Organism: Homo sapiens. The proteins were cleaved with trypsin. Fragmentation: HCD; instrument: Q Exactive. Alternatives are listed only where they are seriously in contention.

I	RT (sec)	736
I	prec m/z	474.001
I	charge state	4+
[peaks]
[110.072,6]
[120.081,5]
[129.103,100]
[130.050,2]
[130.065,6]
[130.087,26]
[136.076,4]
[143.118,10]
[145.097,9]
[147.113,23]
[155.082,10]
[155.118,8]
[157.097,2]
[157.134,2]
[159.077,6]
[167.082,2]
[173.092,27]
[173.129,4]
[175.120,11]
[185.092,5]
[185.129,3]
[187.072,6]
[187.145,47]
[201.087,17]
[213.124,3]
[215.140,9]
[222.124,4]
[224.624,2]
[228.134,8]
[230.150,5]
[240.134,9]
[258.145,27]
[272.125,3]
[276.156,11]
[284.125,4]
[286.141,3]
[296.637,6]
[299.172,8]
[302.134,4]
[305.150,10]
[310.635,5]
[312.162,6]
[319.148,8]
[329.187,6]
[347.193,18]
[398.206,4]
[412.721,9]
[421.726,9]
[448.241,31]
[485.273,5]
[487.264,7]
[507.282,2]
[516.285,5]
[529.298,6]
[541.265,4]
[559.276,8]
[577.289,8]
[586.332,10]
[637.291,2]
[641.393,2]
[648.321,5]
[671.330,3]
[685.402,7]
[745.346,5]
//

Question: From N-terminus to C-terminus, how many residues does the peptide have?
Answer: Peptide length = 18 residues.

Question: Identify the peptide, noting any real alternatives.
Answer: TLKGETTTKAVDAETAEK
Probability correct: 0.99

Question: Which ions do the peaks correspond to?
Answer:
- y1, 147.113
- y2, 276.156
- y3, 347.193
- y4, 448.241
- y4^2, 224.624
- y5, 577.289
- y6, 648.321
- b2, 215.140
- b5, 529.298
- y1-H2O, 129.103
- y1-NH3, 130.087
- y2-H2O, 258.145
- y5-H2O, 559.276
- b10-H2O^2, 507.282
- a2, 187.145
- int(AET-H2O), 284.125
- int(AVD), 286.141
- int(AET), 302.134

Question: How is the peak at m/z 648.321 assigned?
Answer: The peak at m/z 648.321 comes from y6, that is, the last 6 residues (AETAEK), charge 1+.

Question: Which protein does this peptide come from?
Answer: Immunoglobulin G-binding protein G (spg, P06654, Streptococcus sp.), residues 307 to 324.

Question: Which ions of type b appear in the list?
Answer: b2 and b5.